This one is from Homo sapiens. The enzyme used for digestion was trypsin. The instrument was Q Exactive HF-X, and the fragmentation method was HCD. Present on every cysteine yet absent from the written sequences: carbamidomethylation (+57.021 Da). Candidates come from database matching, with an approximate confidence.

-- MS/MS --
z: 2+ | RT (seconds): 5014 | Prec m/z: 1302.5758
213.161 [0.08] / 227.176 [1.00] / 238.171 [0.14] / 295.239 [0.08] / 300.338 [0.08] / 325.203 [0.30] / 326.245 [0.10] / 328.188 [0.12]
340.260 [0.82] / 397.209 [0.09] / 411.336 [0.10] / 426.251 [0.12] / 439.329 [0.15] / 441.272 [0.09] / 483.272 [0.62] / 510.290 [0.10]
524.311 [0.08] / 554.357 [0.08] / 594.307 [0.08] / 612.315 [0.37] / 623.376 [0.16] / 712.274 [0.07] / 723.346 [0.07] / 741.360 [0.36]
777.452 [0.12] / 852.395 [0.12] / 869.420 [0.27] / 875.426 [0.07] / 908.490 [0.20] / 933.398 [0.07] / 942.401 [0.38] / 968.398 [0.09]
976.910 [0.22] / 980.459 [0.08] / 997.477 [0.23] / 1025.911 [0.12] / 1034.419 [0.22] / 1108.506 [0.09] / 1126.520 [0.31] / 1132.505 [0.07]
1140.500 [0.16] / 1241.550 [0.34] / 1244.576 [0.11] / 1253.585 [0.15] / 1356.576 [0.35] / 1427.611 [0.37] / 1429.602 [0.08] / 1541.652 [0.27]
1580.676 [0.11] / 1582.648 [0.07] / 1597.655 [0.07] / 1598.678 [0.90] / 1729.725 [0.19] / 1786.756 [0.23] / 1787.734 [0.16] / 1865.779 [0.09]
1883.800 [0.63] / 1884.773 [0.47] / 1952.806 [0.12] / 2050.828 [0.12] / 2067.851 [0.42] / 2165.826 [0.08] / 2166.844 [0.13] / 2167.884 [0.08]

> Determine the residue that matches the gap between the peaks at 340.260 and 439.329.
Delta = 99.069; match: valine (V) (residue mass 99.068).

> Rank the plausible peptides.
ILLVDS[Phospho]PGMGNADDEQQEEGTSSK[Label:2H(4)]
Assignment confidence: 99%
Runners-up: none

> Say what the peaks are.
213.161 [internal LV], 227.176 [b2], 238.171 [y2], 325.203 [y3], 326.245 [internal LLV], 328.188 [internal LVD], 340.260 [b3], 411.336 [a4], 426.251 [y4], 439.329 [b4], 441.272 [internal LLVD], 483.272 [y5], 554.357 [b5], 594.307 [y6-H2O], 612.315 [y6], 623.376 [b6-H3PO4], 723.346 [y7-H2O], 741.360 [y7], 777.452 [b8-H3PO4], 852.395 [y8-NH3], 869.420 [y8], 875.426 [b8], 908.490 [b9-H3PO4], 933.398 [y18-H2O^2+], 942.401 [y18^2+], 976.910 [y19-H3PO4^2+], 980.459 [y9-NH3], 997.477 [y9], 1034.419 [y20-H3PO4^2+], 1108.506 [y10-H2O], 1126.520 [y10], 1140.500 [y22-H3PO4^2+], 1241.550 [y11], 1253.585 [parent-H3PO4^2+], 1356.576 [y12], 1427.611 [y13], 1541.652 [y14], 1580.676 [y15-H2O], 1598.678 [y15], 1729.725 [y16], 1786.756 [y17], 1865.779 [y18-H2O], 1883.800 [y18], 1952.806 [y19-H3PO4], 2067.851 [y20-H3PO4], 2165.826 [y20], 2166.844 [y20 iso1]

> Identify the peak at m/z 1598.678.
The ion y15 gives the peak at m/z 1598.678; it corresponds to the last 15 residues (GNADDEQQEEGTSSK), charge 1+.

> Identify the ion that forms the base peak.
The peak at m/z 227.176 is b2: the first 2 residues (IL), charge 1+.